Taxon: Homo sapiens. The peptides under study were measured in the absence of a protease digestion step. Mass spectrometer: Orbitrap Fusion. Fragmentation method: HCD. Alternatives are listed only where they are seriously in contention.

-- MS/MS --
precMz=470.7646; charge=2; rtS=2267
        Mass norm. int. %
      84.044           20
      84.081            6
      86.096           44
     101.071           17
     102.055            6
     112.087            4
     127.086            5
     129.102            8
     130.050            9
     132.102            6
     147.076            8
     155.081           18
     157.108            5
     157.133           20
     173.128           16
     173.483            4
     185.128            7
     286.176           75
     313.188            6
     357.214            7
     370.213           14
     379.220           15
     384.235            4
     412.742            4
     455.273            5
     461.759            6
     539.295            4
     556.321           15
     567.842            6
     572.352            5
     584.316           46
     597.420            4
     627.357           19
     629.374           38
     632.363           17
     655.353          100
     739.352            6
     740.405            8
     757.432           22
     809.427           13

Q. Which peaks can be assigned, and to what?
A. 132.102 -> y1; 286.176 -> y3; 357.214 -> y4; 384.235 -> b3; 455.273 -> b4; 584.316 -> b5; 655.353 -> b6; 809.427 -> b8; 556.321 -> a5; 627.357 -> a6; 461.759 -> prec-18^2; 127.086 -> int PG-28; 155.081 -> int PG; 84.044 -> imm(E-18); 86.096 -> imm(L/I); 101.071 -> imm(Q); 102.055 -> imm(E); 112.087 -> imm(R-17)

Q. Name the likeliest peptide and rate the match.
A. RQVAEAPGL - 99%
Likely also present: ALQGGLRQV/2 at m/z 471.28, with 185.128 -> b2; 313.188 -> b3; 572.352 -> y5; 629.374 -> y6; 757.432 -> y7